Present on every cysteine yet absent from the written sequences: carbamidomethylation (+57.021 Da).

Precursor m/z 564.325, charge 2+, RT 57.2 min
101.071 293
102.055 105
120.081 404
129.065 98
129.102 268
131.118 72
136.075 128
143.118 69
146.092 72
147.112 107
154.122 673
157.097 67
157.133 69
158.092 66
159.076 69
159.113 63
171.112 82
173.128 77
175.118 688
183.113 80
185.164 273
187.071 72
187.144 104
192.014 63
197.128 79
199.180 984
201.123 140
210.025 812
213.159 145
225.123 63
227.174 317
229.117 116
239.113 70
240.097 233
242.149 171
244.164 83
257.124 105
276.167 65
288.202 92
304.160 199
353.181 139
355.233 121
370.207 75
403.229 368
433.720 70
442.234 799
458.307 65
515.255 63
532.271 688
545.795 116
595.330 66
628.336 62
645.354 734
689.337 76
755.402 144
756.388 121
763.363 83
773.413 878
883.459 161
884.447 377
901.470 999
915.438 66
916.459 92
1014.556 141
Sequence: LLQQIEVER - 0.99
Explained intensity: 62%
Taxon: Stylophora pistillata
Observed mass: 1126.635 Da
Order taken from the database: none
Peaks accounted for: imm Q at 101.071, imm E at 102.055, y1-NH3 at 158.092, y1 at 175.118, a2 at 199.180, int EV-CO at 201.123, b2 at 227.174, int EV at 229.117, int LQ at 242.149, int QQ at 257.124, y2 at 304.160, b3 at 355.233, int LQQ at 370.207, y3 at 403.229, y7-H2O++ at 442.234, y4 at 532.271, y5 at 645.354, y6-H2O at 755.402, y6-NH3 at 756.388, y6 at 773.413, y7-H2O at 883.459, y7-NH3 at 884.447, y7 at 901.470, y8 at 1014.556

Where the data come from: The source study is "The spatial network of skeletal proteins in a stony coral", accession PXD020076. The sample was taken from Stylophora pistillata. The digestion used trypsin. For these measurements the instrument was Q Exactive HF.